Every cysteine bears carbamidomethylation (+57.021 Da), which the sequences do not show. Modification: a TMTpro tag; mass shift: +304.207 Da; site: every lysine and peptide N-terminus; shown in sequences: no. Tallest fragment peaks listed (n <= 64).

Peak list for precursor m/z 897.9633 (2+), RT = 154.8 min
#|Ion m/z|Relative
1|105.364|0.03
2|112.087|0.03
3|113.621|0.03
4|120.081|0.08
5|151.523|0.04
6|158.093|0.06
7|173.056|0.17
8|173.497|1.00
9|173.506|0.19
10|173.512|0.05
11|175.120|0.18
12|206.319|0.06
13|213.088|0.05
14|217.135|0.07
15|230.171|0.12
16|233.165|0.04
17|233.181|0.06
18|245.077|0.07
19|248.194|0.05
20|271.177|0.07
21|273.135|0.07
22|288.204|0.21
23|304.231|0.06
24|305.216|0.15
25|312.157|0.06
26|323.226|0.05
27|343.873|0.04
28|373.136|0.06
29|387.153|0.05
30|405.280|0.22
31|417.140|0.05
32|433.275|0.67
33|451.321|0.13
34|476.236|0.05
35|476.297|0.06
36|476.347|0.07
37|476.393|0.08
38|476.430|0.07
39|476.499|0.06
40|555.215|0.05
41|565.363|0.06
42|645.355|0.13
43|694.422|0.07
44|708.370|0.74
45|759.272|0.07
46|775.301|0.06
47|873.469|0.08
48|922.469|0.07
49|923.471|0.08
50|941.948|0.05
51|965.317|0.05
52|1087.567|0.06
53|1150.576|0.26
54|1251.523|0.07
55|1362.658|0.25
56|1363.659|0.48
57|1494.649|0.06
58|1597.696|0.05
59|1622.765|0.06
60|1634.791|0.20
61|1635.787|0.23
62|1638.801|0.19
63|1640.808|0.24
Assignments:
708.370,y(6)
433.275,b(1)
1150.576,y(10)
1362.658,y(12)
405.280,a(1)
288.204,y(2)
175.120,y(1)
305.216,cleaved tag
645.355,b(3)
873.469,b(5)
923.471,y(8) 13C
120.081,immonium F
271.177,y(2)-NH3
922.469,y(8)
1087.567,b(7)
312.157,int PDV
158.093,y(1)-NH3
112.087,immonium R-NH3
Sequence: QPDVEVDGFSELR
Est. probability: 99%
PTMs: only the fixed ones
Elemental formula: C72[13C]7H124N18[15N]2O27
Error: +0.0 ppm
Intensity explained: 41%
Backbone bonds with an ion: 6 of 12
Species: Mus musculus
Observed mass: 1793.912 Da

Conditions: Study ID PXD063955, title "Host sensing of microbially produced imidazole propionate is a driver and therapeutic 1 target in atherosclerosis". The sample under study is from Mus musculus. The study tests whether the microbial metabolite imidazole propionate (ImP) drives atherosclerosis through the imidazoline-1 receptor in myeloid cells. Mouse bone marrow-derived macrophages and embryonic fibroblasts were treated in vitro with or without ImP (10 µM), with or without the receptor antagonist AGN192403, for 3 h, then analysed by proteomics and phosphoproteomics. The proteins had been digested by trypsin. Spectra were recorded on Orbitrap Fusion using HCD fragmentation.